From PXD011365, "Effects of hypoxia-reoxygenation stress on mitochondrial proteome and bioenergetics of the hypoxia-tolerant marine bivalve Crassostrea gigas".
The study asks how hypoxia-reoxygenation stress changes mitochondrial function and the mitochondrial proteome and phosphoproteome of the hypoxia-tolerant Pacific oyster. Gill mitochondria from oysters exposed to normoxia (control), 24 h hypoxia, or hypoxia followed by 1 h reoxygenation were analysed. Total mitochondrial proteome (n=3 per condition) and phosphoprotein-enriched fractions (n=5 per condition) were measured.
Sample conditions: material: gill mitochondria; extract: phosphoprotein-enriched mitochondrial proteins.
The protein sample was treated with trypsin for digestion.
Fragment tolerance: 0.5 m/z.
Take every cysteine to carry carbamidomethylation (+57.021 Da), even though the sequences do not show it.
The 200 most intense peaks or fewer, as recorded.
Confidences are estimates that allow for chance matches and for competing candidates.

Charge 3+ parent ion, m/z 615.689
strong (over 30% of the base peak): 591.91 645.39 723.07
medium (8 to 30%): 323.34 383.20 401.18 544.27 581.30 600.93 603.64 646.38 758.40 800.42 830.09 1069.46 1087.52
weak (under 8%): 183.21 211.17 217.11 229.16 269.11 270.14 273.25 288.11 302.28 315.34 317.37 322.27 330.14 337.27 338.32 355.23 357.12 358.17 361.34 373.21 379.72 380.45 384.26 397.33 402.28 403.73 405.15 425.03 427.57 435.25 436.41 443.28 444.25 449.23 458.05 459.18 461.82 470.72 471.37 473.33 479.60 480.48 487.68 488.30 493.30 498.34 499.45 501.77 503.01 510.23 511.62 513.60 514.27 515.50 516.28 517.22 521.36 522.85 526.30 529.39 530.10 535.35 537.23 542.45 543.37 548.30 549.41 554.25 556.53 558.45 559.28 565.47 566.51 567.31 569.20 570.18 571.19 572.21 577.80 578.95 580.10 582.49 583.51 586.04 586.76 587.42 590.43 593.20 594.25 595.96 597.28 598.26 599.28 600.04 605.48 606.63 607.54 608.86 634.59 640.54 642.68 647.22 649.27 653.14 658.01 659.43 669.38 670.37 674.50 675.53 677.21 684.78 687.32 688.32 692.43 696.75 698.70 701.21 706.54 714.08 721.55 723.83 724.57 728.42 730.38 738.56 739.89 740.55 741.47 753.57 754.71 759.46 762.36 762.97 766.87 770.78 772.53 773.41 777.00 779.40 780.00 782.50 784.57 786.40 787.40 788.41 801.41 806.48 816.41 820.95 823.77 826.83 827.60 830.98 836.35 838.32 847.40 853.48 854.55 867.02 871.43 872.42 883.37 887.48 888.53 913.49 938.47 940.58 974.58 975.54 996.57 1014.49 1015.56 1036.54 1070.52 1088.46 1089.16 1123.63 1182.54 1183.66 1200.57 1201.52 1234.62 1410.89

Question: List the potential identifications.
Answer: ADTIPIFLSEIPLLFR
Chance of being right: 99%
Runners-up: -

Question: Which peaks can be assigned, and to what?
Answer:
b3-H2O	270.14
b3	288.11
y2	322.27
y5(2+)	323.34
b4-H2O	383.20
b4-H2O iso1	384.26
b4	401.18
b4 iso1	402.28
y3	435.25
b9-H2O(2+)	470.72
y8(2+)	487.68
y9(2+) or b10(2+)	544.27
y4	548.30
y4 iso1	549.41
b11-H2O(2+)	591.91
b6-H2O	593.20
b6-H2O iso1	594.25
b11(2+)	600.93
y5	645.39
y5 iso1	646.38
y12(2+)	723.07
b14-H2O(2+)	753.57
b7 or y6	758.40
b14(2+)	762.36
y13(2+)	779.40
y14(2+)	830.09
b8-H2O	853.48
b8-H2O iso1	854.55
b8	871.43
b8 iso1	872.42
y8	974.58
y8 iso1	975.54
b10 or y9	1087.52
b11	1200.57
b11 iso1	1201.52

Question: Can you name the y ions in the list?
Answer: y2, y3, y4, y5, y8, y12, y13 and y14.

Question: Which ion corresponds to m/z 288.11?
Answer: The ion at m/z 288.11 is b3, corresponding to the first 3 residues (ADT), charge 1+.